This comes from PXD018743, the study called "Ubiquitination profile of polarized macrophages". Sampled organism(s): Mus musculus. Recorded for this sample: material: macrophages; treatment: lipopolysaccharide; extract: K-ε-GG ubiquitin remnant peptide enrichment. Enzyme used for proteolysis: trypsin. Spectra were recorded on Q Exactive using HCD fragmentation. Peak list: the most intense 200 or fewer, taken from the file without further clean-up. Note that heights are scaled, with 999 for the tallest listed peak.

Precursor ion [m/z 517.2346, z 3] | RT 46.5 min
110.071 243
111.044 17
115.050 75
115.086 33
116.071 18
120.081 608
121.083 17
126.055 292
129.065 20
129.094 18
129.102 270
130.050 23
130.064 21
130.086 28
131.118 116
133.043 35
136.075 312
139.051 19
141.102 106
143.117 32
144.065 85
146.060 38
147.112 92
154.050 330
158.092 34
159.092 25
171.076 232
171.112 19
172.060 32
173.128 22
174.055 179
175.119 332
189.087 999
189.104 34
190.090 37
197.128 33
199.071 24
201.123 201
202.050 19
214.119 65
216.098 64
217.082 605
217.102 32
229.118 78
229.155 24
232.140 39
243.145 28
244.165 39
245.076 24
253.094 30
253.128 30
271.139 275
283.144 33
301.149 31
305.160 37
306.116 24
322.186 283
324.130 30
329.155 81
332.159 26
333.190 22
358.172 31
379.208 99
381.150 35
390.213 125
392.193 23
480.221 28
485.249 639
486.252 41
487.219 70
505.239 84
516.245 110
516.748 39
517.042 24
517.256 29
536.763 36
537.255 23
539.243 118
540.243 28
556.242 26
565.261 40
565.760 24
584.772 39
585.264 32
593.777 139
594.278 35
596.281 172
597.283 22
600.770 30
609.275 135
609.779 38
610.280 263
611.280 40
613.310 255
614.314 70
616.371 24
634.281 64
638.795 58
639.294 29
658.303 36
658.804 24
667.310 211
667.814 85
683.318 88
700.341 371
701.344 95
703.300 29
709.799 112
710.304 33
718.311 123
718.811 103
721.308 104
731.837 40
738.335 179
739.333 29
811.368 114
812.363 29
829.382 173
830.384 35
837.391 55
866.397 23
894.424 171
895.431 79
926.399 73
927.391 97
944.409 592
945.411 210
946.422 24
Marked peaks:
y1 +R 175.119
y2 +F 322.186
y3 +Y 485.249
y4 +Q 613.310
y5 +S 700.341
y6 +E 829.382
y7 +D 944.409
y8 2+ +K(+114.04) 593.777
y9 2+ +F 667.310
y10 2+ +E 731.837
b2 +SE 217.082
b5 +FK(+114.04)D 721.308
y1-NH3 158.092
y2-NH3 305.160
y4-NH3 596.281
y5-NH3 683.318
y6-H2O 811.368
y7-H2O 926.399
y7-NH3 927.391
y8-H2O 2+ 584.772
y8-NH3 2+ 585.264
y9-H2O 2+ 658.303
b2-H2O 199.071
b5-H2O 703.300
a2 189.087
internal-SQ 216.098
internal-DE 245.076
internal-K(+114.04)D 358.172
internal-FK(+114.04) 390.213
internal-FK(+114.04)D 505.239
internal-EFK(+114.04)D 634.281
immonium F 120.081
immonium Y 136.075
immonium F M+1 121.083
a2 M+1 190.090
y3 M+1 486.252
y8 2+ M+1 594.278
y4-NH3 M+1 597.283
y4 M+1 614.314
y9-H2O 2+ M+1 658.804
y9 2+ M+1 667.814
y5 M+1 701.344
y6 M+1 830.384
y7 M+1 945.411
y7 M+2 946.422
Matches: {"SEFK(+114.04)DESQYFR": "high"}
Formula: C68H96N18O24 | Theoretical neutral mass: 1548.6845 Da | Matched intensity: 56% | Species: Mus musculus